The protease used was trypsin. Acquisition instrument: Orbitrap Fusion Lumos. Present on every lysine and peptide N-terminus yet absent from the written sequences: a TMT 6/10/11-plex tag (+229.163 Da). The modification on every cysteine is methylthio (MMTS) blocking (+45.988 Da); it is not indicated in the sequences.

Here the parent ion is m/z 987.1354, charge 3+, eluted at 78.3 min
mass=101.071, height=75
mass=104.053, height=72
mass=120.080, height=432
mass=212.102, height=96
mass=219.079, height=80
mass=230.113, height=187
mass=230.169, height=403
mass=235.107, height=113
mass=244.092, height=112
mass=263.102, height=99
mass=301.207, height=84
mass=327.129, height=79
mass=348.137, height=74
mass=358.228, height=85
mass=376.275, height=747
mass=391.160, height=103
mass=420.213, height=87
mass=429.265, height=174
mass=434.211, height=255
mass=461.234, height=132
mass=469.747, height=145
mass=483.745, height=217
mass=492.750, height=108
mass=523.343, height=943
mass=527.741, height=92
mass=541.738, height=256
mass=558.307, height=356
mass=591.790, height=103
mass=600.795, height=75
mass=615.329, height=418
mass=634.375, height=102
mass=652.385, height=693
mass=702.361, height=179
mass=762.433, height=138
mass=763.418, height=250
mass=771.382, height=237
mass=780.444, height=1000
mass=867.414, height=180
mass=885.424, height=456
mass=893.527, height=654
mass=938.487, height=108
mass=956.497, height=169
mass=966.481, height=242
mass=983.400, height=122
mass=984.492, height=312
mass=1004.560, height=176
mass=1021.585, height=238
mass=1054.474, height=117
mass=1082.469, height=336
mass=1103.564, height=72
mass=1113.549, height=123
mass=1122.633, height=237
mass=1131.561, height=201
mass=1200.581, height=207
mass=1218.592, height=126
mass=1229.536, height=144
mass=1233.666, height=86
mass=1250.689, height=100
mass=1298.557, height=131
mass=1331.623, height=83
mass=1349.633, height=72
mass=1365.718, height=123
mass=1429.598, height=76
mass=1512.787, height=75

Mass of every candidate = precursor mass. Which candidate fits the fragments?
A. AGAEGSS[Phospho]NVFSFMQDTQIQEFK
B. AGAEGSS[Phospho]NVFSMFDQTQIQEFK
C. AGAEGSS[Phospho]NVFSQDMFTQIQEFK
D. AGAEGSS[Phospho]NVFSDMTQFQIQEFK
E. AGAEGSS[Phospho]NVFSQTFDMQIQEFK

AGAEGSS[Phospho]NVFSMFDQTQIQEFK, option B. Count the b and y ions that match: 17 for A, 19 for B, 16 for C, 15 for D and 15 for E.

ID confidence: 95%
Interpreted peaks: y1 = 376.28; y2 = 523.34; y3 = 652.39; y4 = 780.44; y5 = 893.53; y6 = 1021.59; y7 = 1122.63; y8 = 1250.69; y9 = 1365.72; y10 = 1512.79; b1 = 301.21; b2 = 358.23; b3 = 429.27; b4 = 558.31; b5 = 615.33; b6 = 702.36; b8 = 983.40; b9 = 1082.47; b10 = 1229.54; y3-H2O = 634.38; y4-H2O = 762.43; y4-NH3 = 763.42; y6-NH3 = 1004.56; y8-NH3 = 1233.67; b7-H3PO4 = 771.38; b8-H3PO4 = 885.42; b9-H3PO4 = 984.49; b10-H3PO4 = 1131.56; b11-H3PO4 = 1218.59; b11-H2O = 1298.56; b12-H3PO4 = 1349.63; b12-H2O = 1429.60; a9 = 1054.47; internal QT-H2O = 212.10; internal SM = 219.08; internal QT = 230.11; internal FS = 235.11; internal DQ = 244.09; internal FD = 263.10; internal FDQ = 391.16; Q immonium = 101.07; M immonium = 104.05; F immonium = 120.08; intact tag = 230.17